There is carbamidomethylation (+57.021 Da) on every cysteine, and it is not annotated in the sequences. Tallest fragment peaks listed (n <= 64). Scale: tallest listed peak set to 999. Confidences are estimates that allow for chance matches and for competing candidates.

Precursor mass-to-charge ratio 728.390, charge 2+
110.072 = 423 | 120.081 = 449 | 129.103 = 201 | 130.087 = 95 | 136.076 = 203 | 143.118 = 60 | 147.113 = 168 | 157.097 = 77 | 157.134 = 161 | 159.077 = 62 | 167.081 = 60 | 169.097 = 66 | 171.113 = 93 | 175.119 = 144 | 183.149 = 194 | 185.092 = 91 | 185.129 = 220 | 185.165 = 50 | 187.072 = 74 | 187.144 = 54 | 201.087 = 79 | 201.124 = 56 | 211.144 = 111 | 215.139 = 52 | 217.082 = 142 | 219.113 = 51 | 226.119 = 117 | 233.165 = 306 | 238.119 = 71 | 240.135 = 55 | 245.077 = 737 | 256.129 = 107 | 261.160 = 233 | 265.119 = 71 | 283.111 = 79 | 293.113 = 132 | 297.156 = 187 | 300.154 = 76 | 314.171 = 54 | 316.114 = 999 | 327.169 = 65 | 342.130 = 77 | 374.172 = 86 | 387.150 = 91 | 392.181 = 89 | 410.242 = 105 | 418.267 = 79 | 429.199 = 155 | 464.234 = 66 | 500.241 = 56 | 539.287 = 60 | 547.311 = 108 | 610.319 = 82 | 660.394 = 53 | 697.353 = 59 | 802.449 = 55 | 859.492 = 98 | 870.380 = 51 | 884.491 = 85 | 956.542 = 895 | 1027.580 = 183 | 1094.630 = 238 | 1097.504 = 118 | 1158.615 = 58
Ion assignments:
  129.10 y1-H2O
  130.09 y1-NH3
  147.11 y1
  217.08 a2
  226.12 int APG
  245.08 b2
  297.16 int APGA
  314.17 int EAL
  316.11 b3
  410.24 int PGAAI
  418.27 y4
  429.20 b4
  500.24 b5
  539.29 int PGAAIE
  547.31 y5
  660.39 y6
  859.49 y9
  956.54 y10
  1027.58 y11
Potential peptides:
1) DEALAPGAAIEASLK, very high
Modifications: none | Theoretical neutral mass: 1454.7617 Da | Share of listed intensity explained: 46% | Precursor neutral mass: 1454.765 Da

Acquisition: Species listed for the study: Spodoptera frugiperda and Trichoplusia ni. The sample: strain: Sf21; material: cells; extract: tryptic peptides, high pH reversed-phase prefractionated; method: MaxQuant Andromeda peak list, HCD FTMS. The peptides result from digestion with trypsin. These are deconvoluted peaks, so an ion of higher charge, the precursor included, can appear at its 1+ m/z.